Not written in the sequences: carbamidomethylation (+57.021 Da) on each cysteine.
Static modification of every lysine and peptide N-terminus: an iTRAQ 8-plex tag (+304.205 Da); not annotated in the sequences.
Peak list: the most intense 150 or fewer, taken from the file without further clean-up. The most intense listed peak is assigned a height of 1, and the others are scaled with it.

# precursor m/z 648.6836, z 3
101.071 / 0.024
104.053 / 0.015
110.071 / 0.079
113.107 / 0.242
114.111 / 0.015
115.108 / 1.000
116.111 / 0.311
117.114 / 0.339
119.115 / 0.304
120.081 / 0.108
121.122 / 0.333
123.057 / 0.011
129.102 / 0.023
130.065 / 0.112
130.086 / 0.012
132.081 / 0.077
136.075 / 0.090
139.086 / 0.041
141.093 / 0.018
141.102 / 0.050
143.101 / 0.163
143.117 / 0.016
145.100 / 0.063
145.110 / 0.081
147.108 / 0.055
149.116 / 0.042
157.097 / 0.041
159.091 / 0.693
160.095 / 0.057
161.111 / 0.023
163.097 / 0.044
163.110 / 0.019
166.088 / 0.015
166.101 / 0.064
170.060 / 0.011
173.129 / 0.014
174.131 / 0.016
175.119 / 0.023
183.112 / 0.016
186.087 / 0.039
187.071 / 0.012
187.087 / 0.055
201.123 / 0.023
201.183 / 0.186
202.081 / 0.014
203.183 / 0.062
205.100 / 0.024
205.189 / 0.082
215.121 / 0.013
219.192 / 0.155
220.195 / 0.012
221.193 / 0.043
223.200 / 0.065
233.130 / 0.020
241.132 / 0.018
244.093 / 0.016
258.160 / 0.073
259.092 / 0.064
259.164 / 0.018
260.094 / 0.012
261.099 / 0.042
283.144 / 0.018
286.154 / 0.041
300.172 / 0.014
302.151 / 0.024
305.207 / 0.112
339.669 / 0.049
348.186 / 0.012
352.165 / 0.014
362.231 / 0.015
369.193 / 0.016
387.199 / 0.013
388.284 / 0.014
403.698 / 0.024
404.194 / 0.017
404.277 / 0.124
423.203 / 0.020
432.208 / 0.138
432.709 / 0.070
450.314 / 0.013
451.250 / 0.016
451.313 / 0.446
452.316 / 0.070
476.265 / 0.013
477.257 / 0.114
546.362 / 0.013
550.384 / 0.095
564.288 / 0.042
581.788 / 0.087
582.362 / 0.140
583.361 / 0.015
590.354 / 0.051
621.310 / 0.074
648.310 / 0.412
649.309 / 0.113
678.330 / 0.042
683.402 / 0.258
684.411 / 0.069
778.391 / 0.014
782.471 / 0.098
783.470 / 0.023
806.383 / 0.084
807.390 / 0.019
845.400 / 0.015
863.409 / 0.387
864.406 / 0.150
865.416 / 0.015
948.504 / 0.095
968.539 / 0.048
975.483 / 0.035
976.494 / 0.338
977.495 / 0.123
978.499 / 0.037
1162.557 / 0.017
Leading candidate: GDSGGQGLWVTMK, 0.99
Modified residues: only the fixed ones
Elemental formula: C71[13C]14H138N22[15N]2O25S
Monoisotopic mass: 1943.0396 Da
Precursor mass error: -5.5 ppm
Matched intensity: 62%
Backbone bonds with an ion: 11 of 12
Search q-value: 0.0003
Order not fixed by the main ion series: T11-M12
Assignments: 101.071 [imm(Q)], 104.053 [imm(M)], 113.107 [tag reporter], 114.111 [tag reporter], 115.108 [tag reporter], 116.111 [tag reporter], 117.114 [tag reporter], 119.115 [tag reporter], 121.122 [tag reporter], 159.091 [imm(W)], 160.095 [imm(W) 13C], 173.129 [int VT-28], 183.112 [int VT-18], 186.087 [int GQ], 201.123 [int VT], 202.081 [int SGG], 258.160 [int WV-28], 259.164 [int WV-28 13C], 286.154 [int WV], 305.207 [whole tag], 362.231 [b1], 387.199 [int WVT], 451.313 [y1], 452.316 [y1 13C], 476.265 [y5-17^2], 477.257 [b2], 564.288 [b3], 621.310 [b4], 678.330 [b5], 683.402 [y3], 684.411 [y3 13C], 778.391 [a6], 782.471 [y4], 783.470 [y4 13C], 806.383 [b6], 807.390 [b6 13C], 845.400 [b7-18], 863.409 [b7], 864.406 [b7 13C], 865.416 [b7 13C2], 968.539 [y5], 976.494 [b8], 977.495 [b8 13C], 978.499 [b8 13C2], 1162.557 [b9]

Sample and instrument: Digestion enzyme: trypsin. Instrument for these spectra: Q Exactive.